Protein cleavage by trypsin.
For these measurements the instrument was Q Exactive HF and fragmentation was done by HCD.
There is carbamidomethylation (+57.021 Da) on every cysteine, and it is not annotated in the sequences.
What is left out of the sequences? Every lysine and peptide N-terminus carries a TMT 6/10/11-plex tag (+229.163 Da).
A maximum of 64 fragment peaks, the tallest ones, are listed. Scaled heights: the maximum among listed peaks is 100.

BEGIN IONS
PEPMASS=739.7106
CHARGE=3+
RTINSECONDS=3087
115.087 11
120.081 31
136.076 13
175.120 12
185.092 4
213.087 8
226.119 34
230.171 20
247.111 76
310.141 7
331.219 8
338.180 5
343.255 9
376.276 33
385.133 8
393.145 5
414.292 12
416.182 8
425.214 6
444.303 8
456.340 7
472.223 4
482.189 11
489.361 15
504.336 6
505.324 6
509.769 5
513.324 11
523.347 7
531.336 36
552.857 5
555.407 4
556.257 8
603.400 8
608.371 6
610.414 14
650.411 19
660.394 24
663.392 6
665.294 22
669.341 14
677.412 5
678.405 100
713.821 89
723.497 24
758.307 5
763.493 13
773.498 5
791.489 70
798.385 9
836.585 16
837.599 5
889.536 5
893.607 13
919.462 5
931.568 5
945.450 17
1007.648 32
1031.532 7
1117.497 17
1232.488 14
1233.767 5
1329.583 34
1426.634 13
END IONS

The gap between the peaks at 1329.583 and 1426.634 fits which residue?
The interval measures 97.051 and matches proline (P), residue mass 97.053.

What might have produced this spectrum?
TISFIPPDGDFELMSYR (prob. 0.99)

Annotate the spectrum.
[(678.405, "b_4"), (713.821, "y_12^2+"), (791.489, "b_5"), (531.336, "b_3"), (1329.583, "y_11"), (120.081, "Imm-F"), (660.394, "b_4-H2O"), (665.294, "y_11^2+"), (230.171, "tag ion"), (650.411, "a_4"), (945.450, "y_7"), (1117.497, "y_9"), (669.341, "y_5"), (1426.634, "y_12"), (763.493, "a_5"), (136.076, "Imm-Y"), (175.120, "y_1"), (482.189, "int PPDGD"), (513.324, "b_3-H2O"), (798.385, "y_6"), (331.219, "b_1"), (444.303, "b_2"), (385.133, "int PDGD"), (556.257, "y_4"), (213.087, "int PD"), (310.141, "int PPD"), (425.214, "y_3"), (338.180, "y_2"), (185.092, "int PD-CO")]

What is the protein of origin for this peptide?
AP-1 complex subunit mu-2 (Ap1m2, D3ZRP6), residues 252 to 268; the same sequence is also encoded elsewhere (other genes: 1).